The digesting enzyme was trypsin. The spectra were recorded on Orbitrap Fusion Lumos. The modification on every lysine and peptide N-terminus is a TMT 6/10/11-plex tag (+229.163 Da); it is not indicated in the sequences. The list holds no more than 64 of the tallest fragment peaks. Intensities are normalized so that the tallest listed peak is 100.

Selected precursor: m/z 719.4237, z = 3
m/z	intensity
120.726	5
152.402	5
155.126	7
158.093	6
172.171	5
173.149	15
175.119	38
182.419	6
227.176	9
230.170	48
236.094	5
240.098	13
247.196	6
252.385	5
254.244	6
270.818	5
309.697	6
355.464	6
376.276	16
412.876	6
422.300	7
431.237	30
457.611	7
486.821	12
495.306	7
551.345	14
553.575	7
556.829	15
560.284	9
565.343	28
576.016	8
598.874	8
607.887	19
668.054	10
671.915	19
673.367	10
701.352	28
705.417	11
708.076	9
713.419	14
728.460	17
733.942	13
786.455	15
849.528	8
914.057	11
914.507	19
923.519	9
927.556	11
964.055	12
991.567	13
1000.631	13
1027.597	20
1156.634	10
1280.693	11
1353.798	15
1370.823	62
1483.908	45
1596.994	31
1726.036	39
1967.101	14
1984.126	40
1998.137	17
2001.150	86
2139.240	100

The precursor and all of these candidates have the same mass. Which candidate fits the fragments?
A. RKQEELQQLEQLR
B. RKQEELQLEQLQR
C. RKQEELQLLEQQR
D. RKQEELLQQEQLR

Answer: C

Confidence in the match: 0.99
Peak labels: y1-17 at 158.093, y1 at 175.119, int(LL) at 227.176, intact tag at 230.170, y3 at 431.237, b5-17(2+) at 556.829, y4 at 560.284, b5(2+) at 565.343, y5 at 673.367, p-18(3+) at 713.419, b8-17(2+) at 733.942, y6 at 786.455, y7 at 914.507, b11(2+) at 927.556, b12(2+) at 991.567, b4 at 1000.631, y8 at 1027.597, y9 at 1156.634, b7-17 at 1353.798, b7 at 1370.823, b8 at 1483.908, b9 at 1596.994, b10 at 1726.036